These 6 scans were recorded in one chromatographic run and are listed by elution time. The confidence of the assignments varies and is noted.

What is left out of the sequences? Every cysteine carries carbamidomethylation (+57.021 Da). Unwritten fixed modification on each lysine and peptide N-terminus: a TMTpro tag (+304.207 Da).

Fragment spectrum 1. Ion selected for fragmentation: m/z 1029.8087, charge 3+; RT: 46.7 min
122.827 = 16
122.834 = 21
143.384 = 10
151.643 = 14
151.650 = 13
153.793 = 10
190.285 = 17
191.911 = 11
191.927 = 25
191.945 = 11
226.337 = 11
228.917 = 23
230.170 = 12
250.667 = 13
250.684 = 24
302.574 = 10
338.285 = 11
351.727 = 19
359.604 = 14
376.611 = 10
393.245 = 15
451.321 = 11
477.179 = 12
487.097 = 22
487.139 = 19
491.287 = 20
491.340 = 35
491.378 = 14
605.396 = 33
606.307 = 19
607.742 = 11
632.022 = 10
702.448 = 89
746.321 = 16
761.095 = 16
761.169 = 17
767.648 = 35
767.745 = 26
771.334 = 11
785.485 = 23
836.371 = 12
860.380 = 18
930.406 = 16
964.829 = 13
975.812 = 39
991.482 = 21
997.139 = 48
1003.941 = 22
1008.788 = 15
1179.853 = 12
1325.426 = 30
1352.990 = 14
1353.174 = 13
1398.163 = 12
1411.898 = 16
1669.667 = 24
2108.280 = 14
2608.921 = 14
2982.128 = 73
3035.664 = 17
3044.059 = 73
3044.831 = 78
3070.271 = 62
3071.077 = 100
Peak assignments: 351.727 = y4++; 393.245 = y5-H3PO4++; 451.321 = y1; 477.179 = internal PTT(+79.97)P; 605.396 = y3; 606.307 = b3; 702.448 = y4; 746.321 = b12++; 785.485 = y5-H3PO4; 860.380 = b14++; 930.406 = b16-H2O++; 1003.941 = b17++
Peptide call: EGDGASHTSQGCVESAEPTT(+79.97)PPGK
Probability: 85%
Lower-ranked matches: another sequence or form (15%)
Modifications: phosphorylation on T20
Elemental formula: C112[13C]14H202N31[15N]4O50PS
Mass error: -3.4 ppm
Matched intensity: 19%
Bond coverage: 7 of 23
Protein: A-kinase anchor protein 6 (Akap6, Q2VEB4)
Taxon: Mus musculus
Precursor neutral mass: 3086.404 Da

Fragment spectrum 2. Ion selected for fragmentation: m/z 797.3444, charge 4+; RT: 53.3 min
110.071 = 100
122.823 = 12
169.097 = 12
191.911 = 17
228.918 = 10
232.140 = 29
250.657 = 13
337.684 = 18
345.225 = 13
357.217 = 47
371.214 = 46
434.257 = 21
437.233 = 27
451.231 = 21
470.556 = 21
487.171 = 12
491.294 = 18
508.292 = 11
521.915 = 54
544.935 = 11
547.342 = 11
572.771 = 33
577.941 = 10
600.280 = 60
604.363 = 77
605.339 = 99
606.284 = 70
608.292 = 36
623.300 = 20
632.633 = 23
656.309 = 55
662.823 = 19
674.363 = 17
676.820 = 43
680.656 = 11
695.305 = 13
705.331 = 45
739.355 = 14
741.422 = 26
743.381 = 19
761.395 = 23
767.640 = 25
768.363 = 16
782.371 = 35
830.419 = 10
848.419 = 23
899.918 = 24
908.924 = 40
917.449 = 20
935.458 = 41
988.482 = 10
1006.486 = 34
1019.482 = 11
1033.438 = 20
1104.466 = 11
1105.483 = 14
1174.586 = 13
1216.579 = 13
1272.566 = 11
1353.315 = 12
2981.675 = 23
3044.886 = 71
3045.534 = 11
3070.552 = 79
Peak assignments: 110.071 = immonium H; 169.097 = internal PA; 232.140 = y2; 337.684 = y6-H3PO4++; 345.225 = y3; 371.214 = b4++; 434.257 = b1; 451.231 = b5++; 470.556 = b11+++; 508.292 = y4; 521.915 = b13+++; 547.342 = b2; 572.771 = b8++; 604.363 = b3; 605.339 = y5; 608.292 = b9++; 674.363 = y6-H3PO4; 676.820 = b10++; 705.331 = b11++; 741.422 = b4; 761.395 = y7-H3PO4; 782.371 = b13++; 848.419 = y8-H3PO4; 908.924 = b16-H3PO4++; 935.458 = y9-H3PO4; 1006.486 = y10-H3PO4; 1033.438 = y9; 1104.466 = y10; 1174.586 = y12-H3PO4; 1272.566 = y12
Peptide call: ELGHCGGEAHGPGPSS(+79.97)PAASSSS(+79.97)PYLGR
Probability: 85%
Lower-ranked matches: ELGHCGGEAHGPGPS(+79.97)SPAASSSS(+79.97)PYLGR (15%)
Modifications: phosphorylation on S16 and phosphorylation on S23
Elemental formula: C121[13C]7H199N37[15N]2O50P2S
Mass error: -3.6 ppm
Matched intensity: 55%
Bond coverage: 17 of 27
Protein: Serine/threonine-protein kinase LMTK2 (Lmtk2, Q3TYD6)
Taxon: Mus musculus
Precursor neutral mass: 3185.348 Da

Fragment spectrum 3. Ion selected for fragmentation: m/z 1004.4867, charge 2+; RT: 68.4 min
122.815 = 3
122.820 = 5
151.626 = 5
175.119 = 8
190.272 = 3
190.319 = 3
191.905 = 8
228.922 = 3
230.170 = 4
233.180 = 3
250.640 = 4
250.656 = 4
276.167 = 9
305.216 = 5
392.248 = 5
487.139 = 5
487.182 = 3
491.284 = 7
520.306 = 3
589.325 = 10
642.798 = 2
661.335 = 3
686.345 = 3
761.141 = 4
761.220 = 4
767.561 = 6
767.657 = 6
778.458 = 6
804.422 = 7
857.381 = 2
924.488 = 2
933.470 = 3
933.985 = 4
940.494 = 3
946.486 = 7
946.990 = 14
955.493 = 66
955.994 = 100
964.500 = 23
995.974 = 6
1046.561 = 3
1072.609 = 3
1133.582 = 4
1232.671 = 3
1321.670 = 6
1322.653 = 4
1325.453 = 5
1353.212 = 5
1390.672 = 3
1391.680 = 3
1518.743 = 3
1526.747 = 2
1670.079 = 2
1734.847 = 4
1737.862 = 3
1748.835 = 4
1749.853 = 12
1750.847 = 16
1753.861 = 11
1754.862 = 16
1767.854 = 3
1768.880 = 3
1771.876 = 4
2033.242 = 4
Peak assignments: 175.119 = y1; 276.167 = y2; 305.216 = whole tag; 392.248 = b1; 520.306 = b2; 661.335 = y12++; 804.422 = y7; 857.381 = b5-H2O; 933.470 = y8; 955.493 = parent-H3PO4++; 955.994 = parent-H3PO4++ M+1; 995.974 = parent-NH3++; 1133.582 = y10; 1321.670 = y12; 1390.672 = y13-H3PO4; 1391.680 = y13-H3PO4 M+1; 1518.743 = y14-H3PO4
Peptide call: SQS(+79.97)STSLESQALETR
Probability: 80%
Lower-ranked matches: SQSS(+79.97)TSLESQALETR (10%); SQSST(+79.97)SLESQALETR (5%)
Protein: SH3 domain-binding protein 5 (Sh3bp5, Q9Z131)
Taxon: Mus musculus
Precursor neutral mass: 2006.959 Da

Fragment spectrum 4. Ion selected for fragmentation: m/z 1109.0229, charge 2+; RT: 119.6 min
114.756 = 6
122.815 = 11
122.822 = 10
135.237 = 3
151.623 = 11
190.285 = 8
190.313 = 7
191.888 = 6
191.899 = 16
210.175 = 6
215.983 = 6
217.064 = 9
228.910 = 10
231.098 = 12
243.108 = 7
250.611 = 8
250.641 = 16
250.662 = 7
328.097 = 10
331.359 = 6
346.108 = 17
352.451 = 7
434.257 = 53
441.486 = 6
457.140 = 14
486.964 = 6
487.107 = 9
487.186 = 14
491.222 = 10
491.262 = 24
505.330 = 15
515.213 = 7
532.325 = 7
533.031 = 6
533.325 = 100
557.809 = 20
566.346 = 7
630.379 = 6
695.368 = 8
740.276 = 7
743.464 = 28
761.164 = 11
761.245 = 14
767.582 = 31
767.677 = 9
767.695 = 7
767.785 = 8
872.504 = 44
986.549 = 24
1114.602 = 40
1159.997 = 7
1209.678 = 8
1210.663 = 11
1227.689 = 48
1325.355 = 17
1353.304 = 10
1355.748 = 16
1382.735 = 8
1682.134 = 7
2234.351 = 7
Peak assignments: 231.098 = internal TE; 243.108 = internal NQ; 434.257 = b1; 505.330 = a2; 533.325 = b2; 630.379 = b3; 695.368 = internal PLENQL; 743.464 = b4; 872.504 = b5; 986.549 = b6; 1114.602 = b7; 1209.678 = b8-H2O; 1210.663 = b8-NH3; 1227.689 = b8; 1355.748 = b9
Peptide call: EVPLENQLQS(+79.97)M(+15.99)EVTEA
Probability: 70%
Lower-ranked matches: EVPLENQLQSM(+15.99)EVT(+79.97)EA (25%)
Protein: Serine--tRNA ligase, cytoplasmic (Sars1, P26638)
Taxon: Mus musculus
Precursor neutral mass: 2216.031 Da

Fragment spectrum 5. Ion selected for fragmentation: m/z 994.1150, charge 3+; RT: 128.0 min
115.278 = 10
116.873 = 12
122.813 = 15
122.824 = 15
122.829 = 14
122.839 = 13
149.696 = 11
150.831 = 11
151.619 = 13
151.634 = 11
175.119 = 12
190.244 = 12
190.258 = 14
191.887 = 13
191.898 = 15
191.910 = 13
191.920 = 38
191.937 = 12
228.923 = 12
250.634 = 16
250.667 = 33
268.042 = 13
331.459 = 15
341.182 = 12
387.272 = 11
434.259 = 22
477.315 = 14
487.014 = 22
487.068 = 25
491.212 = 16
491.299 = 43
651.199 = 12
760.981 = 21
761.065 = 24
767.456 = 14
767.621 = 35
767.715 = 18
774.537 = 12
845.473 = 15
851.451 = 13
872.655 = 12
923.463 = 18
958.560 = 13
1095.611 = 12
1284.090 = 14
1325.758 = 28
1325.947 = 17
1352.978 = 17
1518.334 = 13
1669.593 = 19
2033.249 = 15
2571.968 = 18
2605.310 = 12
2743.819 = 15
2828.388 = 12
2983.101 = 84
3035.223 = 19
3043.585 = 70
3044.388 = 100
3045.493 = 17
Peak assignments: 175.119 = y1; 387.272 = y3; 434.259 = b1; 845.473 = y7; 958.560 = y8; 1095.611 = y9
Peptide call: EPS(+79.97)SSS(+79.97)LCSIDEEHLTDIEIVR
Probability: 15%
Lower-ranked matches: EPS(+79.97)SS(+79.97)SLCSIDEEHLTDIEIVR (15%); EPSS(+79.97)S(+79.97)SLCSIDEEHLTDIEIVR (10%); EPSSS(+79.97)S(+79.97)LCSIDEEHLTDIEIVR (10%); another sequence or form (50%)
Precursor neutral mass: 2979.323 Da

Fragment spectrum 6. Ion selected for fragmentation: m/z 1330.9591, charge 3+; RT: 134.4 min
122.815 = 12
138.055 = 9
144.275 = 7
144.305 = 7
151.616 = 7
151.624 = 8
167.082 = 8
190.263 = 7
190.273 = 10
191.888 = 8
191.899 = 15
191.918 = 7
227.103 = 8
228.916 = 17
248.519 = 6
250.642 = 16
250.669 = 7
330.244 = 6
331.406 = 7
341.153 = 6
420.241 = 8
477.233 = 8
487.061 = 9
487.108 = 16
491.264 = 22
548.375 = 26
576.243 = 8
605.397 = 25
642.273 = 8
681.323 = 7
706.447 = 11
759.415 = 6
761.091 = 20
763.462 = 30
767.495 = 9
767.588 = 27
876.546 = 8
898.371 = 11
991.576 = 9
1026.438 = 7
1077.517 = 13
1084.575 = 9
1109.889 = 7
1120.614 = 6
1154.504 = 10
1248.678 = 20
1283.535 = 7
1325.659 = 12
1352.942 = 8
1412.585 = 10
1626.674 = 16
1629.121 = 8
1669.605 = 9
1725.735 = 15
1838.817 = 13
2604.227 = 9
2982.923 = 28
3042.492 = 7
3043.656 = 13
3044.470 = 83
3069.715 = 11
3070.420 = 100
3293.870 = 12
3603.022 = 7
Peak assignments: 420.241 = b1; 548.375 = y2; 605.397 = y3; 681.323 = b3; 706.447 = y4; 763.462 = y5; 876.546 = y6; 898.371 = b5; 991.576 = y7; 1026.438 = b6; 1084.575 = y19-H3PO4++; 1120.614 = y8; 1154.504 = b7; 1248.678 = y10; 1283.535 = b8; 1412.585 = b9; 1626.674 = b11; 1725.735 = b12; 1838.817 = b13
Peptide call: DCTGCQQEEVDVLPES(+79.97)PLSDVGAEDIGTGPK
Probability: 80%
Lower-ranked matches: DCTGCQQEEVDVLPESPLS(+79.97)DVGAEDIGTGPK (20%)
Protein: Poly(ADP-ribose) glycohydrolase (Parg, O88622)
Taxon: Mus musculus
Precursor neutral mass: 3989.855 Da

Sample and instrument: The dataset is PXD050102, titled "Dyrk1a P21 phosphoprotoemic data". Origin (species): Mus musculus. The study characterises knock-in mice carrying a human autism-linked Dyrk1a frameshift mutation (I48K) and tests whether early chronic lithium treatment rescues their phenotypes. Whole-brain phospho-proteomes were compared between wild-type and mutant mice, vehicle- or lithium-treated, at postnatal day 21. Only two fraction runs are deposited, so each run likely holds several conditions. Whole brains snap-frozen, trypsin-digested, fractionated by solid-phase extraction; phosphopeptides enriched by site-specific antibody immunoaffinity (protein A beads); LC-MS/MS on Orbitrap Fusion. The digestion used trypsin. Recorded with HCD fragmentation (instrument: Orbitrap Fusion).